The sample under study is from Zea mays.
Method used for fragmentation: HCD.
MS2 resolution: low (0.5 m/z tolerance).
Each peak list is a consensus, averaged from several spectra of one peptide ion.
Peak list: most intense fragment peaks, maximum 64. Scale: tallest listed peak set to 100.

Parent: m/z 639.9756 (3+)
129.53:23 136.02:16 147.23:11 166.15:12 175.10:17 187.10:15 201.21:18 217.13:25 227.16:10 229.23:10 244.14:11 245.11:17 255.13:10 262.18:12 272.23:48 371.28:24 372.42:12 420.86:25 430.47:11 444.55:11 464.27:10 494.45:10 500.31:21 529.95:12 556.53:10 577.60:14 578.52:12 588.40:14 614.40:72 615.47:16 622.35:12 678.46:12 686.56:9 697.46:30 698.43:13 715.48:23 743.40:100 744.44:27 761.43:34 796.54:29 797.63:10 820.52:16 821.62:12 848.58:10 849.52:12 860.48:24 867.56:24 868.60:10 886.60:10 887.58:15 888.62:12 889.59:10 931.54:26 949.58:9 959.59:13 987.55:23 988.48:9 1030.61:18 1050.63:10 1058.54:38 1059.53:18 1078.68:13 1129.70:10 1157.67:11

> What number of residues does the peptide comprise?
The peptide is 17 residues long.

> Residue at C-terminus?
Arginine (R)

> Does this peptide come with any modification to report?
Affirmative: oxidation on M12.

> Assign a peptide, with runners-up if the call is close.
VRDEGGEPFAVM(+15.99)NEVPR (very strong, 99%)

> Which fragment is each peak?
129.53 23 ?
136.02 16 ?
147.23 11 ?
166.15 12 ?
175.10 17 y1
187.10 15 ?
201.21 18 ?
217.13 25 ?
227.16 10 ?
229.23 10 ?
244.14 11 ?
245.11 17 ?
255.13 10 ?
262.18 12 ?
272.23 48 y2
371.28 24 y3 or b3
372.42 12 ?
420.86 25 b8++
430.47 11 ?
444.55 11 ?
464.27 10 ?
494.45 10 b9++
500.31 21 y4 or b4
529.95 12 b10++
556.53 10 ?
577.60 14 ?
578.52 12 ?
588.40 14 y10++
614.40 72 y5 or b6
615.47 16 ?
622.35 12 ?
678.46 12 ?
686.56 9 ?
697.46 30 ?
698.43 13 ?
715.48 23 ?
743.40 100 b7
744.44 27 ?
761.43 34 y6
796.54 29 ?
797.63 10 ?
820.52 16 ?
821.62 12 ?
848.58 10 ?
849.52 12 ?
860.48 24 y7
867.56 24 ?
868.60 10 ?
886.60 10 ?
887.58 15 ?
888.62 12 ?
889.59 10 ?
931.54 26 y8
949.58 9 ?
959.59 13 ?
987.55 23 b9
988.48 9 b9 13C
1030.61 18 ?
1050.63 10 ?
1058.54 38 b10
1059.53 18 b10 13C
1078.68 13 y9
1129.70 10 ?
1157.67 11 b11